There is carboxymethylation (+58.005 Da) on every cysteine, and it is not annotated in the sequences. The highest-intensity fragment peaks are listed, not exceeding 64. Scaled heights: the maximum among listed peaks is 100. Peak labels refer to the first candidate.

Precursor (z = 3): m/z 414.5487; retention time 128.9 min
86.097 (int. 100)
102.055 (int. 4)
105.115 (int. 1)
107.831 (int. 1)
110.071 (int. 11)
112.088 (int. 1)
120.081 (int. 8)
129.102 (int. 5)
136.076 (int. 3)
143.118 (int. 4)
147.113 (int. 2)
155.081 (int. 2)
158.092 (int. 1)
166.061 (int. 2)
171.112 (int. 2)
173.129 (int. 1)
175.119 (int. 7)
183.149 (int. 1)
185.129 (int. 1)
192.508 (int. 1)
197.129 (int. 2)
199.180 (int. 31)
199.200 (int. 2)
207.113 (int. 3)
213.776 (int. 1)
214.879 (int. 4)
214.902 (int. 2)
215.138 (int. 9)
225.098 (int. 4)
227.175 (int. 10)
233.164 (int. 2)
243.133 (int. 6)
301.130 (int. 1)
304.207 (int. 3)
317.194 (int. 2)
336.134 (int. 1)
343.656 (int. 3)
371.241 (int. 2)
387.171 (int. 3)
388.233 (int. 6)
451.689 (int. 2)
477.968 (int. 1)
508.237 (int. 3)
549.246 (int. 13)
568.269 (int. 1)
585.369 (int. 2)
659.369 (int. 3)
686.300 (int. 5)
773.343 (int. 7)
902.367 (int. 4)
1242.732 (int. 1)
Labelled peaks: [(175.119, "y(1)"), (317.194, "y(3)"), (388.233, "y(4)"), (549.246, "y(5)"), (686.300, "y(6)"), (343.656, "y(6)(2+)"), (773.343, "y(7)"), (387.171, "y(7)(2+)"), (902.367, "y(8)"), (451.689, "y(8)(2+)"), (508.237, "y(9)(2+)"), (227.175, "b(2)"), (158.092, "y(1)-NH3"), (199.180, "a(2)"), (215.138, "int. LE-CO"), (225.098, "int. SH"), (243.133, "int. LE"), (86.097, "immonium L/I"), (102.055, "immonium E"), (110.071, "immonium H"), (112.088, "immonium R-NH3")]
Best hit: LLLESHCAAAR
Assignment confidence: 50%
Other contenders: ILLESHCAAAR 50%

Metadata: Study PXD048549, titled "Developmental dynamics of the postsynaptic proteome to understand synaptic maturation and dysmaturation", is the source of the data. Species listed for the study: Callithrix jacchus and Mus musculus. Postsynaptic density purified by differential and sucrose gradient centrifugation; reduction, carboxymethylation, desalting, trypsin digestion; nano-LC C18 250 min gradient on Q Exactive HF-X, positive mode, top-10 data-dependent acquisition, label-free quantification. Experimental condition: health: normal; time: adult; extract: postsynaptic density fraction. Proteolysis was carried out with trypsin. Which instrument and fragmentation? Q Exactive HF-X and HCD.